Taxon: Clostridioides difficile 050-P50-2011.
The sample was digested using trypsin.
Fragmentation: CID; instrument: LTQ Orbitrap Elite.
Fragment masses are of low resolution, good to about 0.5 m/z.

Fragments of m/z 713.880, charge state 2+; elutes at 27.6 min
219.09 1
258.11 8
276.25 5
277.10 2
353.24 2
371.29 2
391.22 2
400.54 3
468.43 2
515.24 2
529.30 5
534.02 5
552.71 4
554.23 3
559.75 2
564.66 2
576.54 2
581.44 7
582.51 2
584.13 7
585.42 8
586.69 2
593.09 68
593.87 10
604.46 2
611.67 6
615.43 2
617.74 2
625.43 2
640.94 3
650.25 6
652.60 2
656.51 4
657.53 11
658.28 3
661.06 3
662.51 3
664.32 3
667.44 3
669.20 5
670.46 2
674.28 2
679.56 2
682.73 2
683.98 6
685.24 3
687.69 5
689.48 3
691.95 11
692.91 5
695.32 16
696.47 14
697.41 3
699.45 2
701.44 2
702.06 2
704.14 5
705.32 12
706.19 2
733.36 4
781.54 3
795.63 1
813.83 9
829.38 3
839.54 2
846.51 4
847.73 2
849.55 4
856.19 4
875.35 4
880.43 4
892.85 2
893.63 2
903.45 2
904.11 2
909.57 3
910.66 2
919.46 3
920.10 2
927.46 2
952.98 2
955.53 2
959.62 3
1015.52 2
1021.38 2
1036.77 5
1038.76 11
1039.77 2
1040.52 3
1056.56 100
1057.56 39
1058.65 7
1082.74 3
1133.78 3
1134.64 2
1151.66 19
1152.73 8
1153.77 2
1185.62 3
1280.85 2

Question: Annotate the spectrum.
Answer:
  276.25 y2 +EK
  391.22 y3 +D
  846.51 y7
  959.62 y8 +I
  1056.56 y9 +P
  593.09 y10 2+ +K
  657.53 y11 2+ +E
  581.44 b5
  695.32 b6 +N
  1036.77 b9 +NNL
  1151.66 b10 +D
  1280.85 b11 +E
  258.11 y2-H2O
  829.38 y7-NH3
  353.24 b3-H2O
  1133.78 b10-H2O
  582.51 b5 13C
  1057.56 y9 13C
  1152.73 b10 13C

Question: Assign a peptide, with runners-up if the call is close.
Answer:
#1 IEKPINNNLDEK [0.99]